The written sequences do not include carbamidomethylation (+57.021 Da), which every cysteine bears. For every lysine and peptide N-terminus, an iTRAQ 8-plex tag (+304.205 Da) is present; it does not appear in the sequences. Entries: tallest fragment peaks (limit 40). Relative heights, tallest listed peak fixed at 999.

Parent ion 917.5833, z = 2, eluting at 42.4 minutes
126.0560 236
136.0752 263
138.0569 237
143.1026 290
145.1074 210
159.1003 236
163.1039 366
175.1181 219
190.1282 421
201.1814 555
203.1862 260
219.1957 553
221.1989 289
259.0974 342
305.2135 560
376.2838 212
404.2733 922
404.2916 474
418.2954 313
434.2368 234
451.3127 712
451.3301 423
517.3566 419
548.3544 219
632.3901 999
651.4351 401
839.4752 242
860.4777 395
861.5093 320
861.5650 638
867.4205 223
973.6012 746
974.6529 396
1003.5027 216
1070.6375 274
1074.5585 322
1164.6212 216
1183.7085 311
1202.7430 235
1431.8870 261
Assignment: VIDLDLPITVK, probability 99%
Mods: only the fixed ones
Elemental formula: C71[13C]14H148N18[15N]2O23
Calculated monoisotopic mass: 1833.1437 Da
Precursor error: +4.6 ppm
Explained intensity: 41%
Bonds covered: 8 of 10
Peak identities:
126.0560 236 unknown
136.0752 263 unknown
138.0569 237 unknown
143.1026 290 unknown
145.1074 210 unknown
159.1003 236 unknown
163.1039 366 unknown
175.1181 219 unknown
190.1282 421 unknown
201.1814 555 unknown
203.1862 260 unknown
219.1957 553 unknown
221.1989 289 unknown
259.0974 342 unknown
305.2135 560 unknown
376.2838 212 a1
404.2733 922 b1
404.2916 474 unknown
418.2954 313 unknown
434.2368 234 unknown
451.3127 712 y1
451.3301 423 unknown
517.3566 419 b2
548.3544 219 unknown
632.3901 999 b3
651.4351 401 y3
839.4752 242 unknown
860.4777 395 unknown
861.5093 320 unknown
861.5650 638 y5
867.4205 223 unknown
973.6012 746 b6
974.6529 396 y6
1003.5027 216 unknown
1070.6375 274 b7
1074.5585 322 unknown
1164.6212 216 unknown
1183.7085 311 b8
1202.7430 235 y8
1431.8870 261 unknown

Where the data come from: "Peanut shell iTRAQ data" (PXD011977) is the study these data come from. Sample organism: Arachis hypogaea. Experimental condition: run type: fraction series; material: shell; extract: high-pH reversed-phase peptide fraction; itraq channels: mixed treatment conditions. Proteins were proteolysed with trypsin. Instrument used: TripleTOF 5600.